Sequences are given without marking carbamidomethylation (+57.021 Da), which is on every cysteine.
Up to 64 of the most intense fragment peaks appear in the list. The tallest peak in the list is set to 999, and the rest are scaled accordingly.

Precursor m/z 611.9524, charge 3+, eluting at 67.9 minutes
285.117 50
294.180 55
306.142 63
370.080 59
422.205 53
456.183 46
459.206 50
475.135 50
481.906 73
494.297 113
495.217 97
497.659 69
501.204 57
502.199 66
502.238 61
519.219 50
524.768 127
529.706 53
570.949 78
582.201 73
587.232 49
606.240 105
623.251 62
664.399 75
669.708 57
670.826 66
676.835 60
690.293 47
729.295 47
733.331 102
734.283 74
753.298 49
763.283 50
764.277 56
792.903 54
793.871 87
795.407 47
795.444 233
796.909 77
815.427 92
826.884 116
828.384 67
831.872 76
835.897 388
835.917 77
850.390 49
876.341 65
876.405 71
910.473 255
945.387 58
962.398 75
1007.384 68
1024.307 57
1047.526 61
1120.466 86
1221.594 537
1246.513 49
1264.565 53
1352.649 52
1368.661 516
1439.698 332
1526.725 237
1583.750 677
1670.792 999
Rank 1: YSGSAFSSHDMGLSIFK - 99%
PTMs: none | Elemental formula: C82H120N20O26S | Precursor mass error: -2.7 ppm | Backbone bonds with an ion: 12 of 16 | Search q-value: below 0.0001 | Residues the ladder does not order: G12-L13, S14-I15, F16-K17
Assigned peaks:
y2	294.18
y4	494.30
y6	664.40
y7	795.44
y8	910.47
y9	1047.53
y11	1221.59
y12	1368.66
y13	1439.70
y14	1526.73
y15	1583.75
y16	1670.79
y16^2	835.90
y16-18^2	826.88
SAF internal	306.14

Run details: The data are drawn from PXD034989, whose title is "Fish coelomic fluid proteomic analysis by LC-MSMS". Digestion enzyme: trypsin. Acquisition was done on timsTOF Pro.